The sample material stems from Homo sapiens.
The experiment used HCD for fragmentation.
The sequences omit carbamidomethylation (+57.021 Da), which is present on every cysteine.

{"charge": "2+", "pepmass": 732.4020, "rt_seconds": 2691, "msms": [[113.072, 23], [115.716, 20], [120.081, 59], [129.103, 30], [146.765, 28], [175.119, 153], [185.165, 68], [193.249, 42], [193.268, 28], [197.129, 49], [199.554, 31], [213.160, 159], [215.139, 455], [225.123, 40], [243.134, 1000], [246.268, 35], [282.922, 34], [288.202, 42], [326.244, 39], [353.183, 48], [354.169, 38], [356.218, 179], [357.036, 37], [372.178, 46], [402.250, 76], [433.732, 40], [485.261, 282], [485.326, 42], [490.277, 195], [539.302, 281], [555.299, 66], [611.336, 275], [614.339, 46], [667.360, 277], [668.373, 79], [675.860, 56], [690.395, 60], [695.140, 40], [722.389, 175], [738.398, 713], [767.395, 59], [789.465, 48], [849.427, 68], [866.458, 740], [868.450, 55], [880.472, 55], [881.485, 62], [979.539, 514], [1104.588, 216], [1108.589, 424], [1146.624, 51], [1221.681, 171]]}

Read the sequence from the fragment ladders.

The precursor appears at m/z 732.4020 with charge 2+; its neutral mass is 1462.789 Da.

y ions: C-terminus first, starting mass water plus a proton (19.018):
y1 175.119: +156.101 = R
y2 288.202: +113.083 = L/I
y3 402.250: +114.048 = N
y4 539.302: +137.052 = H
y5 667.360: +128.058 = Q
y6 738.398: +71.038 = A
y7 866.458: +128.060 = Q
y8 979.539: +113.081 = L/I
y9 1108.589: +129.050 = E
y10 1221.681: +113.092 = L/I
Beyond the last y ion, up to the whole peptide (MH+): 242.12 = a gap (could be E + L/I, or N + Q, in either order)

The b ions, taken from the N-terminus, build up from a proton (1.007):
b2 243.134: +242.127 = a gap (could be E + L/I, or K + N, in either order)
b3 356.218: +113.084 = L/I
b4 485.261: +129.043 = E

Together the steps give (242.127 Da)LELQAQHNLR, with each open stretch written as its mass. Read L as L or I.

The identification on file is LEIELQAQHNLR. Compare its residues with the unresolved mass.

242.127: LE, 242.127 by calculation
Its calculated mass is 1462.789 Da, and the precursor gives 1462.789.

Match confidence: 99%
Peaks accounted for:
175.119 → y(1)
215.139 → a(2)
225.123 → b(2)-18
243.134 → b(2)
288.202 → y(2)
356.218 → b(3)
372.178 → int EIE
402.250 → y(3)
433.732 → y(7)^2
485.261 → b(4)
490.277 → y(8)^2
539.302 → y(4)
611.336 → y(10)^2
667.360 → y(5)
675.860 → y(11)^2
738.398 → y(6)
849.427 → y(7)-17
866.458 → y(7)
979.539 → y(8)
1108.589 → y(9)
1221.681 → y(10)